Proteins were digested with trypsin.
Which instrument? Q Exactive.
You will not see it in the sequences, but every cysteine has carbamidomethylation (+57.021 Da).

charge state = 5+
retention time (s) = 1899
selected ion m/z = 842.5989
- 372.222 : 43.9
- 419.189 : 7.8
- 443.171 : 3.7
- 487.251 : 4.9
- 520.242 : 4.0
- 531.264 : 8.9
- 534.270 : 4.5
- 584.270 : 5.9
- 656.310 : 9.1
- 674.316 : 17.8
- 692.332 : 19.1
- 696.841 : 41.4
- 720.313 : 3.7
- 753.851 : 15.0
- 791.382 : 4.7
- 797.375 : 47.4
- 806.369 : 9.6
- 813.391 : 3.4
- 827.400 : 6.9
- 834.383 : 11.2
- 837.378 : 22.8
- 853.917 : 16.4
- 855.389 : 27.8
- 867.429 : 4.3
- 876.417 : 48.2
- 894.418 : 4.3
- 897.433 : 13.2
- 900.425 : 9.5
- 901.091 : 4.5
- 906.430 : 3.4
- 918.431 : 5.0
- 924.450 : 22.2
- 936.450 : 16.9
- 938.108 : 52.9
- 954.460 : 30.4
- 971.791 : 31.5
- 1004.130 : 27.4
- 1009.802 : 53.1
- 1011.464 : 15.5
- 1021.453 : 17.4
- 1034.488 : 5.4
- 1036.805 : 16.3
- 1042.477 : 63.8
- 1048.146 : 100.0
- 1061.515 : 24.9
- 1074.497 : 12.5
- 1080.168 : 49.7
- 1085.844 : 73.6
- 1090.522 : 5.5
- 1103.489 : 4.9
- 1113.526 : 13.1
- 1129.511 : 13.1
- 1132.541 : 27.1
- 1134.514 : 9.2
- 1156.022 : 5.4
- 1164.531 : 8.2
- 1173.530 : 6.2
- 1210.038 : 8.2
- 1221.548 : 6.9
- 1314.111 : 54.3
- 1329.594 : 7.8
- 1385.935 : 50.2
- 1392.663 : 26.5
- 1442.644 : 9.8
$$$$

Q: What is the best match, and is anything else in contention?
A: SALM(+15.99)TTAYVLDNTNAPLHDAADNSLSNPYAHGSGHVDPQK
Match probability: 99%

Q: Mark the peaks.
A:
- 1048.146: y30(3+)
- 1085.844: y31(3+)
- 1314.111: y25(2+)
- 1009.802: y29(3+)
- 938.108: y27(3+)
- 876.417: y25(3+)
- 797.375: y15(2+)
- 372.222: y3
- 696.841: y13(2+)
- 971.791: y28(3+)
- 954.460: b9
- 855.389: b8
- 1132.541: y11
- 1392.663: y13
- 1061.515: y10
- 837.378: b8-H2O
- 924.450: y9
- 692.332: b7
- 674.316: b7-H2O
- 936.450: b9-H2O
- 853.917: y16(2+)
- 753.851: y14(2+)
- 897.433: y17(2+)
- 1074.497: y21-NH3(2+)
- 806.369: y23(3+)
- 531.264: y10(2+)
- 419.189: b4
- 827.400: a8
- 487.251: y4
- 534.270: internal-PLHDA
- 867.429: y8
- 520.242: b5
- 906.430: y9-H2O